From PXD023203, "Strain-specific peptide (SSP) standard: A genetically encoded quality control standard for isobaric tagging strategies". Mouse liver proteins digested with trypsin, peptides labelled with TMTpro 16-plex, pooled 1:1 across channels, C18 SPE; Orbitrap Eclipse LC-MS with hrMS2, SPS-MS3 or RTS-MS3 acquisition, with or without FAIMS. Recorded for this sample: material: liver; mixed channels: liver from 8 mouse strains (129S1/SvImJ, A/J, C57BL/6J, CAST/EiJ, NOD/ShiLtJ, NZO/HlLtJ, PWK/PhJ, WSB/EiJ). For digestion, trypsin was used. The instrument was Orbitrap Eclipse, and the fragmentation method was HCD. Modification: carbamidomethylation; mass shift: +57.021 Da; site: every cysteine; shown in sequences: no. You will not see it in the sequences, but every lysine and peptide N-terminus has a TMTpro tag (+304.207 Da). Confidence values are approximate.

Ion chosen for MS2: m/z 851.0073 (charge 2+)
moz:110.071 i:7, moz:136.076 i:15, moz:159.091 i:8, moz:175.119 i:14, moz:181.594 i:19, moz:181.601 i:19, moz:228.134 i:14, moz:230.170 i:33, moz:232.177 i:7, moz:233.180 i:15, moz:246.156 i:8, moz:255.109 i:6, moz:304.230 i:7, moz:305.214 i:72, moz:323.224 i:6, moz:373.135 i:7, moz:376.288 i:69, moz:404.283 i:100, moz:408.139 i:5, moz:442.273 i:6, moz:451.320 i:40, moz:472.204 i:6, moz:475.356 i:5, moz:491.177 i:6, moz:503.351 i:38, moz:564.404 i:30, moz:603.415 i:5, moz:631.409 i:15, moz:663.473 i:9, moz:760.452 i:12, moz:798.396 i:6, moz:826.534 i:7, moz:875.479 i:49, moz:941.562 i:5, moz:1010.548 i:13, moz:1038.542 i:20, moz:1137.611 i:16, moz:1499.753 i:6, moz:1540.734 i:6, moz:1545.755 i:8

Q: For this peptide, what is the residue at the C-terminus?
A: Lysine (K).

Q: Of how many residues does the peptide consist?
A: Length: 9 residues.

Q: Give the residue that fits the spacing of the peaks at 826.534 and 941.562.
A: With a residue mass of 115.027, aspartate (D) matches the gap of 115.028.

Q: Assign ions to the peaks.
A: y1 +K (451.320) | y2 +L (564.404) | y3 +V (663.473) | y4 +Y (826.534) | y5 +D (941.562) | b1 +V (404.283) | b2 +V (503.351) | b3 +Q (631.409) | b4 +E (760.452) | b5 +D (875.479) | b6 +Y (1038.542) | b7 +V (1137.611) | a1 (376.288) | a2 (475.356) | a3 (603.415) | a6 (1010.548) | int. VQ (228.134) | int. QED (373.135) | int. EDY (408.139) | int. VQED (472.204) | immonium Y (136.076) | tag ion (305.214)

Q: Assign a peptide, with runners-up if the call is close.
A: VVQEDYVLK (near certain)

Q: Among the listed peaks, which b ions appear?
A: b1, b2, b3, b4, b5, b6 and b7.

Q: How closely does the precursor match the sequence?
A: With a calculated m/z of 851.0076, the error comes to -0.3 ppm.

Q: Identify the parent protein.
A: 7-alpha-hydroxycholest-4-en-3-one 12-alpha-hydroxylase (Cyp8b1, O88962), residues 358 to 366.

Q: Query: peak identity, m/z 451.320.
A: For m/z 451.320, the assignment is y1: the last residue (K), charge 1+.